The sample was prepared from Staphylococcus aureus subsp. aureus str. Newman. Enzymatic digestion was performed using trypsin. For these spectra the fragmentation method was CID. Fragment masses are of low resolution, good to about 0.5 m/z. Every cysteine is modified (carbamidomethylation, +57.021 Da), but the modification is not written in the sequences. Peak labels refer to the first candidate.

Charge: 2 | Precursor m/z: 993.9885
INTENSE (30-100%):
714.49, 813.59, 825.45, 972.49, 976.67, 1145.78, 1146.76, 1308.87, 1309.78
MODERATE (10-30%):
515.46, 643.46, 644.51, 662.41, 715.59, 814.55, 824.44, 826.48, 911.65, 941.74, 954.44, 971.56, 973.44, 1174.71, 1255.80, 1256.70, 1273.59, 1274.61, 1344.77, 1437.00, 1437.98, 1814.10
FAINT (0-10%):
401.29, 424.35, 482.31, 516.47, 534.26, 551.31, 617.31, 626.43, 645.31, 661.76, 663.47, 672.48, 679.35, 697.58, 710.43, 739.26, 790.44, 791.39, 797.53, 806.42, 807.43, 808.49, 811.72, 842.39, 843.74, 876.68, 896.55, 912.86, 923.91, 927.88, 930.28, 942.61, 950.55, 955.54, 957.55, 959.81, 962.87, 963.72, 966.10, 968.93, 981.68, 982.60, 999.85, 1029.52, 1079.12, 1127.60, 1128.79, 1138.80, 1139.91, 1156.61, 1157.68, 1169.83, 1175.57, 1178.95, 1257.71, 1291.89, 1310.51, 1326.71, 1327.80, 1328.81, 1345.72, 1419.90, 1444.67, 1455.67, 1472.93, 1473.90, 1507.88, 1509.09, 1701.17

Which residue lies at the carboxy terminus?
R = arginine.

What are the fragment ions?
401.29,y3
515.46,y4
516.47,y4 isotope
534.26,b5-NH3
551.31,b5
626.43,y5-NH3
643.46,y5
644.51,y5 isotope
662.41,b6-NH3
663.47,b6-NH3 isotope
679.35,b6
697.58,y6-NH3
714.49,y6
715.59,y6 isotope
811.72,y14(2+)
813.59,y7
824.44,b7-H2O
825.45,b7-NH3
826.48,b7-NH3 isotope
842.39,b7
941.74,y8
942.61,y8 isotope
971.56,b8-H2O
972.49,b8-NH3
973.44,b8-NH3 isotope
981.68,y9-NH3
982.60,y9-NH3 isotope
1029.52,b9-NH3
1128.79,y10-NH3
1145.78,y10
1146.76,y10 isotope
1156.61,b10-H2O
1174.71,b10
1175.57,b10 isotope
1255.80,b11-H2O
1256.70,b11-NH3
1257.71,b11-NH3 isotope
1273.59,b11
1274.61,b11 isotope
1291.89,y11-NH3
1308.87,y11
1309.78,y11 isotope
1326.71,b12-H2O
1344.77,b12
1345.72,b12 isotope
1419.90,y12-NH3
1437.00,y12
1437.98,y12 isotope
1455.67,b13-NH3
1472.93,b13
1473.90,b13 isotope
1507.88,y13

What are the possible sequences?
YSDNAQYFGQVAQNLIR (confident)

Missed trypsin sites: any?
None present.